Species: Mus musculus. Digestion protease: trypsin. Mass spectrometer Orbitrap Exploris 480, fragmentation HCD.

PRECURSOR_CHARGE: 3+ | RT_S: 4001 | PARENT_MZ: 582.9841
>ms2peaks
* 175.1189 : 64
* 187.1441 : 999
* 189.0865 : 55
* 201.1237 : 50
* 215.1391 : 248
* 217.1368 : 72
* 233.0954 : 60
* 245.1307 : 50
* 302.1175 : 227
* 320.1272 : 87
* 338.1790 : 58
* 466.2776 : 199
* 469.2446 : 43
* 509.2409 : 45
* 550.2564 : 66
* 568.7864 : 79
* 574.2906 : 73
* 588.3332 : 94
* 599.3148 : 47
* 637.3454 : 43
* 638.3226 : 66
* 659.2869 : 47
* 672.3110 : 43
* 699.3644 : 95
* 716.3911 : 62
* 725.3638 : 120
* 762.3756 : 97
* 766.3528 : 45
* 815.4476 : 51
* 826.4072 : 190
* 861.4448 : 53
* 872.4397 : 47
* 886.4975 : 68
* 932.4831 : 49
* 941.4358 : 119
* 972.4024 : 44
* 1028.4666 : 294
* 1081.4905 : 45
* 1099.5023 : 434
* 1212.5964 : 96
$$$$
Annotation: 588.3332 -> y6, 716.3911 -> y7 +Q, 886.4975 -> y9 +AV, 599.3148 -> b5, 762.3756 -> b6 +Y, 861.4448 -> b7 +V, 932.4831 -> b8 +A, 201.1237 -> y2-NH3, 699.3644 -> y7-NH3
Peptide: KINDQYVAVQGAELAK
Chance of being right: 90%
Could also be: none close
PTMs: none
Molecular formula: C77H127N21O25
Error: -0.4 ppm
Intensity explained: 13%
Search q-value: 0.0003
Species: Mus musculus
Measured neutral mass: 1745.930 Da
Order taken from the database: K1-Q5, G11-K16
Further peaks fit a co-eluting peptide: TLSTMIASDTSGDYRK [z=3] - 215.1391 -> b2, 466.2776 -> y3, 638.3226 -> y5, 826.4072 -> y7, 941.4358 -> y8, 1028.4666 -> y9, 1099.5023 -> y10